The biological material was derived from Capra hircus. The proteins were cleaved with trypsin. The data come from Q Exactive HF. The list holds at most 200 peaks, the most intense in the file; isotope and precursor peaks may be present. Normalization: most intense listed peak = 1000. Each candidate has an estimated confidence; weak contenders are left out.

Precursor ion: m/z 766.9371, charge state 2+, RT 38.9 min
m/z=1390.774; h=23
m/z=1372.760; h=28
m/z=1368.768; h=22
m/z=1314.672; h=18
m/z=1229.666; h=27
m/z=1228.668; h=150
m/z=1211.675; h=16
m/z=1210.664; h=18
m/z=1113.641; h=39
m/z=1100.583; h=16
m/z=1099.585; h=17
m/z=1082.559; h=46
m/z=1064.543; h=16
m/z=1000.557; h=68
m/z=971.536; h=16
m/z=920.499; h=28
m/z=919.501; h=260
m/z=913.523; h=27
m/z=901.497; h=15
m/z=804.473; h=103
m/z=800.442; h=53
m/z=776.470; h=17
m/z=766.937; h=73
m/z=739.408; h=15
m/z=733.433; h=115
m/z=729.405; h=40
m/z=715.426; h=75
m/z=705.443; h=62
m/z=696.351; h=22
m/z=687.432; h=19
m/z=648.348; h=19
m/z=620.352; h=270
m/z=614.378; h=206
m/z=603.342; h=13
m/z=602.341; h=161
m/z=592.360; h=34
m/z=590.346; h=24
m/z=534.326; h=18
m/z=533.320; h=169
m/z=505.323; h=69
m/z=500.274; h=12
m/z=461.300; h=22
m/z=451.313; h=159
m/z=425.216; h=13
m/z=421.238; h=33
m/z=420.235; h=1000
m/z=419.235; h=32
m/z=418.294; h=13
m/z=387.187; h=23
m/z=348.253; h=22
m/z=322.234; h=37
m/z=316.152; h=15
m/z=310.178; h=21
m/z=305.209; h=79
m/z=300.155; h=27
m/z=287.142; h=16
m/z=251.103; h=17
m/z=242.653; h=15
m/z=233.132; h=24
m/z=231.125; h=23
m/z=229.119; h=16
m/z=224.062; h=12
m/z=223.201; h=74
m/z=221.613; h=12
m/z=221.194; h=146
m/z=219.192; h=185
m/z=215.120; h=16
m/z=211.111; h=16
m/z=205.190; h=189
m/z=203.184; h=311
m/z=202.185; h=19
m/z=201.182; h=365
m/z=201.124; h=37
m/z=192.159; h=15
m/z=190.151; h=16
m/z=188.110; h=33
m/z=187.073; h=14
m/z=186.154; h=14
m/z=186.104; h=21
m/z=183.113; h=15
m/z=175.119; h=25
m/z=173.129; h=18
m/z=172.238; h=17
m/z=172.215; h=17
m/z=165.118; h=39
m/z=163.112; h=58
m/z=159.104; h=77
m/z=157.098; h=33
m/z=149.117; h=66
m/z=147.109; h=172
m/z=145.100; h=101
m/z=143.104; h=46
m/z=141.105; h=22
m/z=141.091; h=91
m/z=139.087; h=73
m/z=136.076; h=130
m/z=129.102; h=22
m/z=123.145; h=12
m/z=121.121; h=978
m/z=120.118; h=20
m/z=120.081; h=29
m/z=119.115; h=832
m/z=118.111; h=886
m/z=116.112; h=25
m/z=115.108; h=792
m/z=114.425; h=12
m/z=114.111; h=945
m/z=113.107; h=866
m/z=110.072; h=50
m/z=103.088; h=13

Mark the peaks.
451.31 is y1 +K[iTRAQ8plex], 614.38 is y2 +Y, 729.41 is y3 +D, 800.44 is y4 +A, 913.52 is y5 +L, 1000.56 is y6 +S, 1113.64 is y7 +I, 420.24 is b1 +[iTRAQ8plex]-D, 533.32 is b2 +I, 620.35 is b3 +S, 733.43 is b4 +L, 804.47 is b5 +A, 919.50 is b6 +D, 1082.56 is b7 +Y, 602.34 is b3-H2O, 715.43 is b4-H2O, 901.50 is b6-H2O, 1064.54 is b7-H2O, 505.32 is a2, 592.36 is a3, 705.44 is a4, 766.94 is p^2, 173.13 is IS-CO internal, 183.11 is IS-H2O internal, 201.12 is IS internal, 300.16 is LAD internal, 387.19 is SLAD internal, 136.08 is immonium Y, 305.21 is tag ion, 113.11 is tag reporter, 114.11 is tag reporter, 115.11 is tag reporter, 116.11 is tag reporter, 118.11 is tag reporter, 119.12 is tag reporter, 120.12 is tag reporter, 121.12 is tag reporter, 421.24 is b1 M+1, 534.33 is b2 M+1, 603.34 is b3-H2O M+1, 920.50 is b6 M+1

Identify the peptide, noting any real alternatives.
{"[iTRAQ8plex]-DISLADYK[iTRAQ8plex]": "99%"}

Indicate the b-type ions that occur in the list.
b1, b2, b3, b4, b5, b6 and b7.

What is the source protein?
Peroxiredoxin-1 (A0A8C2XZ64), residues 28 to 35 (shared; other genes: 2).

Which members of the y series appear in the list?
y1, y2, y3, y4, y5, y6 and y7.

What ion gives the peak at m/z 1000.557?
The signal at m/z 1000.557 is annotated y6: the last 6 residues (SLADYK), charge 1+.